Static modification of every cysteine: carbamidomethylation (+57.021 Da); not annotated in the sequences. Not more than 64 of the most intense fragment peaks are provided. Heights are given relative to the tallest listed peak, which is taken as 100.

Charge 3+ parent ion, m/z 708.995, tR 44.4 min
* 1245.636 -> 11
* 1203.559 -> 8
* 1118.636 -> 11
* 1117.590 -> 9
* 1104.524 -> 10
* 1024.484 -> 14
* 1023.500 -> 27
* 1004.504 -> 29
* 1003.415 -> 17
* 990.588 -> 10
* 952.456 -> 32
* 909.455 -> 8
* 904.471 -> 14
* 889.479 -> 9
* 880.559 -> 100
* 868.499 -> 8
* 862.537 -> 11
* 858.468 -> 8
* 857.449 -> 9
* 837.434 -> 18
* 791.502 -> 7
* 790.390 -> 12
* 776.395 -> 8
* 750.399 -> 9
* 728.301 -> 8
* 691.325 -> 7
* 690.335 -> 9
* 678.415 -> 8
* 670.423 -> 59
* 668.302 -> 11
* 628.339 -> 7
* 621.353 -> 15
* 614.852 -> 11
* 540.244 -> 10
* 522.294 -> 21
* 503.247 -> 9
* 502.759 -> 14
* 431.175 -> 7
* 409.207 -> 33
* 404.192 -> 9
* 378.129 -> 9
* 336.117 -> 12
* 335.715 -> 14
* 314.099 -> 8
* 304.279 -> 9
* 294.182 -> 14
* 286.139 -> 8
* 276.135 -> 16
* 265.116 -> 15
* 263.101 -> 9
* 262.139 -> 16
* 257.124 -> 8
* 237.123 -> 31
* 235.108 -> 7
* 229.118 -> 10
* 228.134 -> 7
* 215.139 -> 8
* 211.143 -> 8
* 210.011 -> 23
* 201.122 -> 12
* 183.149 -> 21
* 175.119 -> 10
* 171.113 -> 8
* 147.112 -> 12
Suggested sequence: TYFQQYGDVADSEVLFDK (prob. 99%)
Mods: none
Molecular formula: C97H137N21O33
Matched intensity: 33%
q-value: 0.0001
Neutral mass: 2123.963 Da
Fragment assignments:
m/z 147.112: y1
m/z 237.123: a2
m/z 262.139: y2
m/z 265.116: b2
m/z 286.139: internal DVA
m/z 336.117: internal YGD
m/z 404.192: internal FQQ
m/z 409.207: y3
m/z 431.175: internal DSEV
m/z 503.247: y9-H2O^2+
m/z 522.294: y4
m/z 540.244: b4
m/z 621.353: y5
m/z 668.302: b5
m/z 750.399: y6
m/z 837.434: y7
m/z 952.456: y8
m/z 1003.415: b8
m/z 1023.500: y9

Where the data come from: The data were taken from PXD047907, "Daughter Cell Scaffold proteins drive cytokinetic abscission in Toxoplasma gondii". The sample under study is from Toxoplasma gondii GT1. The sample: material: tachyzoites. For digestion, trypsin was used. Tandem mass spectra were obtained on Q Exactive.